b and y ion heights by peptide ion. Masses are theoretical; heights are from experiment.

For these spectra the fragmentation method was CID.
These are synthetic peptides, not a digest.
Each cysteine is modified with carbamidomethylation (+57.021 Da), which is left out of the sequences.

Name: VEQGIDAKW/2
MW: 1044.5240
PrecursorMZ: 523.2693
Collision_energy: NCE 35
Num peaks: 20
205.097 33 y1
229.118 66 b2
260.132 1 y4 2+
333.192 31 y2
345.184 1 y6 2+
357.177 36 b3
404.229 56 y3
409.214 80 y7 2+
414.198 16 b4
421.224 6 b8 2+
473.735 13 y8 2+
519.256 1 y4
527.282 3 b5
632.340 17 y5
642.309 29 b6
689.362 100 y6
713.346 28 b7
817.420 88 y7
841.441 61 b8
946.463 8 y8

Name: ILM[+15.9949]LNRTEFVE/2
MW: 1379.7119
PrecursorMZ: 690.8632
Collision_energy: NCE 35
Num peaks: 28
227.175 1 b2
247.129 13 y2
374.211 5 b3
379.223 1 b6 2+
390.698 1 y6 2+
394.197 8 y3
429.747 1 b7 2+
447.719 1 y7 2+
487.295 2 b4
494.268 4 b8 2+
504.261 11 y8 2+
523.240 4 y4
567.802 67 b9 2+
577.779 3 y9 2+
601.338 3 b5
617.337 100 b10 2+
624.288 4 y5
634.321 4 y10 2+
757.439 10 b6
780.389 5 y6
858.487 9 b7
894.432 9 y7
987.529 38 b8
1007.516 15 y8
1134.598 54 b9
1154.551 9 y9
1233.666 10 b10
1267.635 1 y10

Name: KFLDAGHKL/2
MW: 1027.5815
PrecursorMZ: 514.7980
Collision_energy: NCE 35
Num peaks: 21
260.197 14 y2
263.161 1 y5 2+
276.171 7 b2
288.163 1 b5 2+
320.674 1 y6 2+
377.216 1 y7 2+
385.203 3 b7 2+
389.255 5 b3
397.256 4 y3
449.251 100 b8 2+
450.751 12 y8 2+
454.277 6 y4
504.282 31 b4
525.314 30 y5
575.319 3 b5
632.340 3 b6
640.341 18 y6
753.425 34 y7
769.399 47 b7
897.494 1 b8
900.494 47 y8

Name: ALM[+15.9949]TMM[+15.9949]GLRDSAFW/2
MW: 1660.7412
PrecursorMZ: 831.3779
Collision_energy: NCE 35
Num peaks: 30
332.164 2 b3
352.166 37 y2
423.203 3 y3
433.212 2 b4
476.238 1 y8 2+
510.235 2 y4
519.251 2 b9 2+
564.252 5 b5
576.764 5 b10 2+
615.276 4 y10 2+
620.280 7 b11 2+
625.262 6 y5
655.799 41 b12 2+
711.287 13 b6
729.333 100 b13 2+
739.317 19 y12 2+
768.309 4 b7
781.363 30 y6
881.393 13 b8
894.447 3 y7
951.468 14 y8
1037.494 19 b9
1098.504 15 y9
1152.521 5 b10
1229.544 4 y10
1239.553 14 b11
1310.590 82 b12
1330.592 6 y11
1457.659 12 b13
1477.627 1 y12

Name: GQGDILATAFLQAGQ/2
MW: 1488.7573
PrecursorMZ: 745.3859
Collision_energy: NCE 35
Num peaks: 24
243.109 7 b3
275.135 14 y3
358.136 10 b4
403.194 26 y4
471.220 38 b5
516.278 40 y5
584.304 75 b6
655.341 100 b7
663.346 90 y6
734.383 68 y7
756.389 51 b8
827.426 83 b9
835.431 71 y8
906.468 66 y9
974.494 71 b10
1019.552 33 y10
1087.578 61 b11
1132.636 6 y11
1215.637 75 b12
1247.663 36 y12
1286.674 34 b13
1304.684 1 y13
1343.695 21 b14
1432.743 1 y14

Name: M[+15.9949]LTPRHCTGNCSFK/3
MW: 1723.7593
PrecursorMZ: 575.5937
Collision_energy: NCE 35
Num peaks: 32
261.127 18 b2
271.126 1 y4 2+
294.181 1 y2
308.168 1 b5 2+
328.147 1 y5 2+
356.658 1 y6 2+
362.174 10 b3
376.697 2 b6 2+
381.213 1 y3
407.182 1 y7 2+
456.713 5 b7 2+
459.227 1 b4
487.197 9 y8 2+
507.236 6 b8 2+
555.726 11 y9 2+
592.769 1 b10 2+
615.328 2 b5
633.777 2 y10 2+
655.287 1 y5
672.784 1 b11 2+
682.303 100 y11 2+
712.308 8 y6
716.300 3 b12 2+
732.827 99 y12 2+
752.387 6 b6
789.369 17 y13 2+
789.834 17 b13 2+
813.356 7 y7
973.387 3 y8
1013.466 1 b8
1110.446 1 y9
1184.530 1 b10